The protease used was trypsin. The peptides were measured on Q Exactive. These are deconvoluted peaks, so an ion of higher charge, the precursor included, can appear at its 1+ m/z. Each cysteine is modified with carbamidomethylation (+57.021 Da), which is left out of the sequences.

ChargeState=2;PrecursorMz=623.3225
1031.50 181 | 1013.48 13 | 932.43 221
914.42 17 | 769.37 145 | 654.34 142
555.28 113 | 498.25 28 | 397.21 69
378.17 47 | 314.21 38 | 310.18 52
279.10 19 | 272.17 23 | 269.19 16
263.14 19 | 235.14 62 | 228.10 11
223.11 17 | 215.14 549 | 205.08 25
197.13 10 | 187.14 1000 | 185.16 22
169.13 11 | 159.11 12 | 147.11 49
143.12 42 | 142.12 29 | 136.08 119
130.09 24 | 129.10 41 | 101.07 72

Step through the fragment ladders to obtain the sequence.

The precursor at m/z 623.3225 with charge 2+ has a neutral mass of 1244.630 Da.

Stepping through the y ions from the C-terminus, beginning from water plus a proton (19.018):
y1 147.11: +128.09 = K
y2 310.18: +163.07 = Y
y3 397.21: +87.03 = S
y4 498.25: +101.04 = T
y5 555.28: +57.03 = G
y6 654.34: +99.06 = V
y7 769.37: +115.03 = D
y8 932.43: +163.06 = Y
y9 1031.50: +99.07 = V
Gap from the last y ion to MH+: 214.14 = possibly L/I + T

The b ladder begins at 1.007 (a proton) and is read from the N-terminus:
b2 215.14: +214.13 = possibly L/I + T
b3 314.21: +99.07 = V

Combined: [214.13 Da]VYDVGTSYK. These steps give only the mass of each gap.

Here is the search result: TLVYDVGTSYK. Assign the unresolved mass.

TL weighs 214.132, for the gap of 214.13.
Its calculated mass is 1244.629 Da, and the precursor gives 1244.630.

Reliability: near certain, 99%
Peak annotations: y1-H2O (129.10), y1-NH3 (130.09), immonium Y (136.08), y1 (147.11), a2 (187.14), b2-H2O (197.13), b2 (215.14), int(VY-CO) (235.14), int(VY) (263.14), int(YD) (279.10), y2 (310.18), b3 (314.21), int(VYD) (378.17), y3 (397.21), y4 (498.25), y5 (555.28), y6 (654.34), y7 (769.37), y8-H2O (914.42), y8 (932.43), y9 (1031.50)